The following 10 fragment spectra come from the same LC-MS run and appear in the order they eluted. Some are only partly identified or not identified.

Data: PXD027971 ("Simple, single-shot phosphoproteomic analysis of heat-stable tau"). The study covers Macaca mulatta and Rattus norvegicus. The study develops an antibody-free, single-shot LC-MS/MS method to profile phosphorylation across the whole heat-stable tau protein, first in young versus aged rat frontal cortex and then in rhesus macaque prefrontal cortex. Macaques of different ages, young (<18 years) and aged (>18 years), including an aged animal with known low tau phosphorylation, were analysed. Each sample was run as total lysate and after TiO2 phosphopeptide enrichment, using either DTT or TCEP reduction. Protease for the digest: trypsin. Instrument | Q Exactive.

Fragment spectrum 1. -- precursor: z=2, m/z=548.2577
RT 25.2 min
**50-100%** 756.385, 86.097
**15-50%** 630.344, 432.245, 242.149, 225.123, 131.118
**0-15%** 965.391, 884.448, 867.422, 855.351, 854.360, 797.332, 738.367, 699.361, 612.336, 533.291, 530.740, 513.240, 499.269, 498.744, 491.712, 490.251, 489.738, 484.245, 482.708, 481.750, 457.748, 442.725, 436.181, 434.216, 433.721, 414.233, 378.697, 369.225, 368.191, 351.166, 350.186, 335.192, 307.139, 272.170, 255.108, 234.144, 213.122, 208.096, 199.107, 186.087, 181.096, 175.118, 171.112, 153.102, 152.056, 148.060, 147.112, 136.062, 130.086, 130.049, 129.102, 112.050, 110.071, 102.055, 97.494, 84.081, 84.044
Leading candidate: IQGS(ph)PTPTSK
Chance of being right: 0.99
Chemical formula: C43H75N12O19P; Calculated mass: 1094.5009 Da; Precursor neutral mass: 1094.501 Da
Peak annotations: 84.044 -> imm Q-NH3; 84.081 -> imm K-NH3; 86.097 -> imm L/I; 129.102 -> y1-H2O; 130.086 -> y1-NH3; 147.112 -> y1; 171.112 -> int PT-CO; 181.096 -> int PT-H2O; 186.087 -> int QG; 199.107 -> int PT; 225.123 -> b2-NH3; 234.144 -> y2; 242.149 -> b2; 335.192 -> y3; 350.186 -> y7-H3PO4++; 368.191 -> b4-H3PO4; 378.697 -> y8-H3PO4++; 414.233 -> y4-H2O; 432.245 -> y4; 442.725 -> y9-H3PO4++; 482.708 -> y9-H2O++; 491.712 -> y9++; 499.269 -> p-H3PO4++; 533.291 -> y5; 612.336 -> y6-H2O; 630.344 -> y6; 699.361 -> y7-H3PO4; 756.385 -> y8-H3PO4; 797.332 -> y7; 854.360 -> y8; 884.448 -> y9-H3PO4; 965.391 -> y9-NH3

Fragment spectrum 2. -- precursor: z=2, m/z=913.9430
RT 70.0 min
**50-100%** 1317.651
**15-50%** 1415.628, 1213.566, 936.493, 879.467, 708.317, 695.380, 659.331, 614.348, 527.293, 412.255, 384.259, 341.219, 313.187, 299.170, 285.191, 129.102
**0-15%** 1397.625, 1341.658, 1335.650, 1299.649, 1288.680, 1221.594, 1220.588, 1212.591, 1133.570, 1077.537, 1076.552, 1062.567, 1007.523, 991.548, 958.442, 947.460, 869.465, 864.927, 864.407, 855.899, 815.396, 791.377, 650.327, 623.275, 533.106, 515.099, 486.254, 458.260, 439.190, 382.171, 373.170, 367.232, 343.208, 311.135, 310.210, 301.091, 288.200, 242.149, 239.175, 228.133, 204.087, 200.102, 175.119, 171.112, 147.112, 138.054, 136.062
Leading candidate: VAAGLPSGS(ph)AGPSPAPSPAR
Chance of being right: 0.75
Not ruled out: VAAGLPS(ph)GSAGPSPAPSPAR (prob. 0.20)
Localization is not certain.
Precursor neutral mass: 1825.871 Da
Peak annotations under the best match: 171.112 -> b2; 175.119 -> y1; 200.102 -> int AAG; 242.149 -> b3; 299.170 -> b4; 313.187 -> int AAGL; 343.208 -> y3; 384.259 -> a5; 412.255 -> b5; 527.293 -> y5; 659.331 -> y15-H3PO4++; 695.380 -> y7; 708.317 -> y15++; 855.899 -> y19-NH3++; 864.407 -> y19++; 879.467 -> y9; 936.493 -> y10; 1007.523 -> y11; 1076.552 -> y12-H3PO4; 1133.570 -> y13-H3PO4; 1220.588 -> y14-H3PO4; 1221.594 -> y14-H3PO4 M+1; 1317.651 -> y15-H3PO4; 1415.628 -> y15

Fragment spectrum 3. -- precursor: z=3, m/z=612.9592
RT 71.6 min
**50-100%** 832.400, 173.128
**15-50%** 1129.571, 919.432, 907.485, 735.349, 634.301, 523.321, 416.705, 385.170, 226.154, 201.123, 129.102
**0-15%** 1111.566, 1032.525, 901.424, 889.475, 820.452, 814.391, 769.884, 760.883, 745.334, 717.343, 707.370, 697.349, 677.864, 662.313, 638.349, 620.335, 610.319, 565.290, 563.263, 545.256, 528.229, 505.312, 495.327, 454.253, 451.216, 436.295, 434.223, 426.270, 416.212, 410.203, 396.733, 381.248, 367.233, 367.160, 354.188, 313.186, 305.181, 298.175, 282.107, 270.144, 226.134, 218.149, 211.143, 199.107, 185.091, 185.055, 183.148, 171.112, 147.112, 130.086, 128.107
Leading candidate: SLS(ph)DPKPLSPTAEESAK
Chance of being right: 0.98
Chemical formula: C75H126N19O32P; Calculated mass: 1835.8554 Da; Precursor neutral mass: 1835.856 Da
Peak annotations: 129.102 -> y1-H2O; 130.086 -> y1-NH3; 147.112 -> y1; 171.112 -> int PT-CO; 173.128 -> a2; 183.148 -> int PL-CO; 185.091 -> int SP; 199.107 -> int PT; 201.123 -> b2; 211.143 -> int PL; 218.149 -> y2; 226.154 -> int PK; 270.144 -> b3-H3PO4; 298.175 -> int PLS; 305.181 -> y3; 354.188 -> b7-H3PO4++; 385.170 -> b4-H3PO4; 416.212 -> y4-H2O; 416.705 -> y8++; 426.270 -> int KPLS; 434.223 -> y4; 451.216 -> y9-H2O++; 523.321 -> int PKPLS; 528.229 -> int PTAEE; 545.256 -> y5-H2O; 563.263 -> y5; 565.290 -> y11++; 610.319 -> b6-H3PO4; 620.335 -> y12-H2O++; 634.301 -> y6; 677.864 -> y13++; 707.370 -> b7-H3PO4; 717.343 -> y7-H2O; 735.349 -> y7; 769.884 -> y15-H3PO4++; 814.391 -> y8-H2O; 820.452 -> b8-H3PO4; 832.400 -> y8; 907.485 -> b9-H3PO4; 919.432 -> y9; 1032.525 -> y10; 1111.566 -> y11-H2O; 1129.571 -> y11

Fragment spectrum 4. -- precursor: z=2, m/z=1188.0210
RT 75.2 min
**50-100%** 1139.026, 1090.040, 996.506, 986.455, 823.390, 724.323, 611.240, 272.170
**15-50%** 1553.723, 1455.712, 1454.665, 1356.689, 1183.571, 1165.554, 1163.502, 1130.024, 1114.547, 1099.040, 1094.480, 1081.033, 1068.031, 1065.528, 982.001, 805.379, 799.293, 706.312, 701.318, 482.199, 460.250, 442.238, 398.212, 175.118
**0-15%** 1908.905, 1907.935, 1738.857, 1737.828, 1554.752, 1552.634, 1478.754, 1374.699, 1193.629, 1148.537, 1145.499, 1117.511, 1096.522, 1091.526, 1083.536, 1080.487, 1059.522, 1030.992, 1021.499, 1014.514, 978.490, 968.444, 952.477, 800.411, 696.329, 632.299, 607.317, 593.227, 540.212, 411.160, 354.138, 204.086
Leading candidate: TDHGAEIVYKS(ph)PVVSGDTS(ph)PR
Chance of being right: 0.90
Not ruled out: TDHGAEIVYKS(ph)PVVS(ph)GDTSPR (prob. 0.05)
Localization is not certain.
Chemical formula: C95H153N27O40P2; Calculated mass: 2374.0243 Da; Precursor neutral mass: 2374.027 Da
Peak annotations under the best match: 175.118 -> y1; 272.170 -> y2; 354.138 -> b3; 411.160 -> b4; 442.238 -> y4-H3PO4; 482.199 -> b5; 540.212 -> y4; 593.227 -> b6-H2O; 611.240 -> b6; 696.329 -> a7; 701.318 -> y7-H3PO4; 706.312 -> b7-H2O; 724.323 -> b7; 799.293 -> y7; 805.379 -> b8-H2O; 823.390 -> b8; 968.444 -> b9-H2O; 986.455 -> b9; 996.506 -> y10-H3PO4; 1030.992 -> y19-H3PO4++; 1094.480 -> y10; 1114.547 -> b10; 1139.026 -> p-H3PO4++; 1163.502 -> y11-H3PO4; 1183.571 -> b11-H3PO4; 1454.665 -> y13-H3PO4; 1478.754 -> b14-H3PO4; 1552.634 -> y13; 1553.723 -> y14-H3PO4; 1737.828 -> b17-H3PO4

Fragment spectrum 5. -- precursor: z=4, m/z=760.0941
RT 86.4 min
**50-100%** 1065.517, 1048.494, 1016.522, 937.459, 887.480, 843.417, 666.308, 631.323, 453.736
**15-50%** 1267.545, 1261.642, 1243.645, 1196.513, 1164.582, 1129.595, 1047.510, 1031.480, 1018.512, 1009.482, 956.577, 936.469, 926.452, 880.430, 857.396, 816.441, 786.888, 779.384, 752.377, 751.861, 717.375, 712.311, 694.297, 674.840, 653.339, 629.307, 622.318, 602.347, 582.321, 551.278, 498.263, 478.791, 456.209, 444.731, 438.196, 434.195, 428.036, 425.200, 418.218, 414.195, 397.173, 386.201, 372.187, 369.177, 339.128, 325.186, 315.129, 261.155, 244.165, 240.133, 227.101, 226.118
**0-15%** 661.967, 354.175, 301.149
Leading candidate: ATAQPPTETGES(ph)SQAEENIEAVDETKPK
Chance of being right: 0.30
Not ruled out: ATAQPPTETGESS(ph)QAEENIEAVDETKPK (prob. 0.25); ATAQPPT(ph)ETGESSQAEENIEAVDETKPK (prob. 0.15); ATAQPPTET(ph)GESSQAEENIEAVDETKPK (prob. 0.15)
Localization is not certain.
Precursor neutral mass: 3036.347 Da
Peak annotations under the best match: 226.118 -> b3-H2O; 244.165 -> y2; 301.149 -> int TAQ; 354.175 -> b4-H2O; 372.187 -> b4; 425.200 -> int PPTE; 602.347 -> y5; 622.318 -> y11++; 717.375 -> y6; 786.888 -> y14++; 816.441 -> y7; 887.480 -> y8; 1016.522 -> y9; 1129.595 -> y10; 1243.645 -> y11

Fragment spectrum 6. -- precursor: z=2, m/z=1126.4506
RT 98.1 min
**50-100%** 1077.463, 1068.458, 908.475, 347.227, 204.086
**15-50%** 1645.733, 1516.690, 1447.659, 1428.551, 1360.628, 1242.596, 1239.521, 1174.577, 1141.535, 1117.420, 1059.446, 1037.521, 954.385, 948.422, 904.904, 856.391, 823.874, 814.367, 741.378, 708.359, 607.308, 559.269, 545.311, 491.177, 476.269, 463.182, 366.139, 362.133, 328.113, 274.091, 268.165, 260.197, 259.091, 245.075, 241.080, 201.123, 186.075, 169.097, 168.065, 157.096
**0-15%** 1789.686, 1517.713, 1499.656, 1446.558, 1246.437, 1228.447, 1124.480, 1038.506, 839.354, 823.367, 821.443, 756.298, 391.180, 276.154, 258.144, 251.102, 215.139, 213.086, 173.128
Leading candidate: EESYES(ph)SGEHESLTMESLK
Chance of being right: 0.90
Not ruled out: EESYESS(ph)GEHESLTMESLK (prob. 0.05)
Localization is not certain.
Chemical formula: C89H139N22O42PS; Calculated mass: 2250.8876 Da; Precursor neutral mass: 2250.887 Da
Peak annotations under the best match: 173.128 -> int SL-CO; 201.123 -> int SL; 215.139 -> int LT; 241.080 -> b2-H2O; 251.102 -> int SY; 259.091 -> b2; 260.197 -> y2; 328.113 -> b3-H2O; 347.227 -> y3; 476.269 -> y4; 491.177 -> b4-H2O; 607.308 -> y5; 708.359 -> y6; 821.443 -> y7; 823.367 -> y15-H3PO4++; 823.874 -> y15-H3PO4++ M+1; 904.904 -> y16-H3PO4++; 908.475 -> y8; 948.422 -> y17-H3PO4++; 1037.521 -> y9; 1077.463 -> p-H3PO4++; 1117.420 -> b10-H3PO4; 1174.577 -> y10; 1246.437 -> b11-H3PO4; 1360.628 -> y12; 1446.558 -> b13-H3PO4; 1447.659 -> y13; 1516.690 -> y14-H3PO4; 1645.733 -> y15-H3PO4

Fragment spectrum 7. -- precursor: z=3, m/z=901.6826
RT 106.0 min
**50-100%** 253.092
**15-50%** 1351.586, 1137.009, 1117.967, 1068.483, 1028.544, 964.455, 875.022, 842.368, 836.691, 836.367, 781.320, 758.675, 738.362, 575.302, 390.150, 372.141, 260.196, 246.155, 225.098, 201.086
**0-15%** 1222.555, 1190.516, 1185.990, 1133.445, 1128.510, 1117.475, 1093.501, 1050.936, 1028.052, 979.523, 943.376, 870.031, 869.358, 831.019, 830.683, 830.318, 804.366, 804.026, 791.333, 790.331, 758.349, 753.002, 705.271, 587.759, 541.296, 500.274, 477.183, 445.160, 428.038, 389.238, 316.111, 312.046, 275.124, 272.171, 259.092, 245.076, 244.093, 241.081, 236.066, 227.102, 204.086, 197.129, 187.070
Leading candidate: DHHST(ph)HYRAS(ph)EEEPEYGEEIK
Chance of being right: 0.40
Not ruled out: DHHSTHY(ph)RAS(ph)EEEPEYGEEIK (prob. 0.25); DHHST(ph)HY(ph)RASEEEPEYGEEIK (prob. 0.15); DHHS(ph)THYRAS(ph)EEEPEYGEEIK (prob. 0.10)
Localization is not certain.
Precursor neutral mass: 2702.026 Da
Peak annotations under the best match: 225.098 -> a2; 253.092 -> b2; 260.196 -> y2; 316.111 -> int GEE; 372.141 -> b3-H2O; 389.238 -> y3; 390.150 -> b3; 477.183 -> b4; 500.274 -> y4-H2O; 575.302 -> y5; 705.271 -> int PEYGEE; 738.362 -> y6; 964.455 -> y8; 1093.501 -> y9; 1351.586 -> y11

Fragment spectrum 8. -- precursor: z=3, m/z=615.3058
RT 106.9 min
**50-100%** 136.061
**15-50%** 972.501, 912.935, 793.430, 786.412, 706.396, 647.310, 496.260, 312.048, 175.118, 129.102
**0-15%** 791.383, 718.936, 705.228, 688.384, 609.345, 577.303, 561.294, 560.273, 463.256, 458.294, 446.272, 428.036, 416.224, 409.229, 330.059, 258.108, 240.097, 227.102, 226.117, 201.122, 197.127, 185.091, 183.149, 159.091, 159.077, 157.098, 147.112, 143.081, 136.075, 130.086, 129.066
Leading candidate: SPQVLYS(ph)PVSPLSPHR
Chance of being right: 0.80
Not ruled out: SPQVLY(ph)SPVSPLSPHR (prob. 0.05)
Localization is not certain.
Precursor neutral mass: 1842.896 Da
Peak annotations under the best match: 136.075 -> imm Y; 157.098 -> a2; 175.118 -> y1; 185.091 -> b2; 409.229 -> y3; 496.260 -> y4; 609.345 -> y5; 688.384 -> y6-H2O; 706.396 -> y6; 786.412 -> b15-H3PO4++; 793.430 -> y7

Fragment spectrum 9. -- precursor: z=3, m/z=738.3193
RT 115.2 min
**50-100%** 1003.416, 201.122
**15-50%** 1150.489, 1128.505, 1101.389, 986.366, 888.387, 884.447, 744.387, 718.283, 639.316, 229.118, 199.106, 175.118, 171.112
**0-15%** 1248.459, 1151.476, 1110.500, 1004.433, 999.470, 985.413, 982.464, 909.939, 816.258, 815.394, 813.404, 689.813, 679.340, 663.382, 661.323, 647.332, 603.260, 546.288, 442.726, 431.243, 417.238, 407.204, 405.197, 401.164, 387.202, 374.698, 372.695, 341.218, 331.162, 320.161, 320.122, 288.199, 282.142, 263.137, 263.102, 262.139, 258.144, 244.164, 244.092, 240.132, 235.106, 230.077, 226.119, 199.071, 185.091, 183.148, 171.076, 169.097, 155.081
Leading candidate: TPPSNLS(ph)PIEDAS(ph)PTEELR
Chance of being right: 0.85
Not ruled out: TPPS(ph)NLSPIEDAS(ph)PTEELR (prob. 0.10)
Localization is not certain.
Chemical formula: C87H143N23O40P2; Calculated mass: 2211.9338 Da; Precursor neutral mass: 2211.936 Da
Peak annotations under the best match: 171.112 -> a2; 175.118 -> y1; 199.106 -> b2; 282.142 -> int PPS; 288.199 -> y2; 372.695 -> y6++; 407.204 -> y7-H3PO4++; 417.238 -> y3; 442.726 -> y8-H3PO4++; 546.288 -> y4; 647.332 -> y5; 679.340 -> b7-H3PO4; 744.387 -> y6; 813.404 -> y7-H3PO4; 884.447 -> y8-H3PO4; 999.470 -> y9-H3PO4; 1128.505 -> y10-H3PO4

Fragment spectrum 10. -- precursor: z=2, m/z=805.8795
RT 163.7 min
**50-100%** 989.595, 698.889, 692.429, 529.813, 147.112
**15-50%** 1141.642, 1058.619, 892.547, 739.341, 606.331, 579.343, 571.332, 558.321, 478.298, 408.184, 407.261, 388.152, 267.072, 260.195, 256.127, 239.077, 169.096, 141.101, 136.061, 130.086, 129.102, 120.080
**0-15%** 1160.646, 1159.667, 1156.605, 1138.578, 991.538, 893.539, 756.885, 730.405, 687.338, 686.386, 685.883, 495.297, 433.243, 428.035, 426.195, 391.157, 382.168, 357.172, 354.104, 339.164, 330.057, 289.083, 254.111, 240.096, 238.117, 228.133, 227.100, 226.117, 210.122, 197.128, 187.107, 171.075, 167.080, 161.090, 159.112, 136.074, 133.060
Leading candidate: S(ph)VSTS(ph)PSILTAFLK
Chance of being right: 0.80
Not ruled out: SVS(ph)TS(ph)PSILTAFLK (prob. 0.20)
Localization is not certain.
Precursor neutral mass: 1609.744 Da
Peak annotations under the best match: 120.080 -> imm F; 129.102 -> y1-H2O; 130.086 -> y1-NH3; 147.112 -> y1; 159.112 -> int VS-CO; 169.096 -> b2-H3PO4; 187.107 -> int VS; 239.077 -> a2; 256.127 -> b3-H3PO4; 260.195 -> y2; 267.072 -> b2; 354.104 -> b3; 357.172 -> b4-H3PO4; 407.261 -> y3; 433.243 -> int LTAF; 478.298 -> y4; 495.297 -> y9++; 529.813 -> y10-H3PO4++; 579.343 -> y5; 692.429 -> y6; 756.885 -> p-H3PO4++; 892.547 -> y8; 989.595 -> y9; 1058.619 -> y10-H3PO4; 1138.578 -> y10-H2O; 1156.605 -> y10; 1159.667 -> y11-H3PO4